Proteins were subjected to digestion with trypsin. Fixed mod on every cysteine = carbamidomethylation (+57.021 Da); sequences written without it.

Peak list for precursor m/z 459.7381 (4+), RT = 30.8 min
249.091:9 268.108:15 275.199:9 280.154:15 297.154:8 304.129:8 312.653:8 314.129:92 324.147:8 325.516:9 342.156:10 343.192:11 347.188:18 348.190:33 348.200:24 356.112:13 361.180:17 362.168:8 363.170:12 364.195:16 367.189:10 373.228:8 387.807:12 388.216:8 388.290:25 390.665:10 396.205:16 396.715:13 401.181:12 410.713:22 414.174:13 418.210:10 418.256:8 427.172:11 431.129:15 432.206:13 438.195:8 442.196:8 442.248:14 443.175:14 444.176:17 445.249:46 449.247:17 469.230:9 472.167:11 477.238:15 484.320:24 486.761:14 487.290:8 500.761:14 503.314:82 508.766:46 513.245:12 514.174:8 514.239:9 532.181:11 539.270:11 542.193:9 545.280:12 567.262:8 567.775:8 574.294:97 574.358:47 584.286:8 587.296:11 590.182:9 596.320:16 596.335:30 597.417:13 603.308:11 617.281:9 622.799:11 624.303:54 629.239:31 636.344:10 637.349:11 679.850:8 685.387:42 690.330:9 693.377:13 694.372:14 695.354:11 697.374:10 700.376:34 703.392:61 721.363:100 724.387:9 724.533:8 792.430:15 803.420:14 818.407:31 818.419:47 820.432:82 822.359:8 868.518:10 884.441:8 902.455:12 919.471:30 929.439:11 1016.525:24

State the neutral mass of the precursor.
The value is 1834.923 Da, the product of (m/z − 1.00728) and 4.

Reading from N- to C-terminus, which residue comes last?
Lysine (K)

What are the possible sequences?
PPLHEFVPTDEADIKK, near certain, 99%

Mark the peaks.
y6-H2O++ (343.19); int(PLH) (348.20); b6++ (361.18); y3 (388.29); b7++ (410.71); int(HEF) (414.17); int(PTDE) (443.18); b4 (445.25); b9-H2O++ (500.76); y4 (503.31); y9++ (508.77); int(HEFV) (513.25); b5 (574.29); y5 (574.36); b11-H2O++ (622.80); int(PTDEAD) (629.24); y6-H2O (685.39); y6 (703.39); b6 (721.36); a7 (792.43); y7 (818.42); b7 (820.43); y8-NH3 (902.46); y8 (919.47); y9 (1016.53)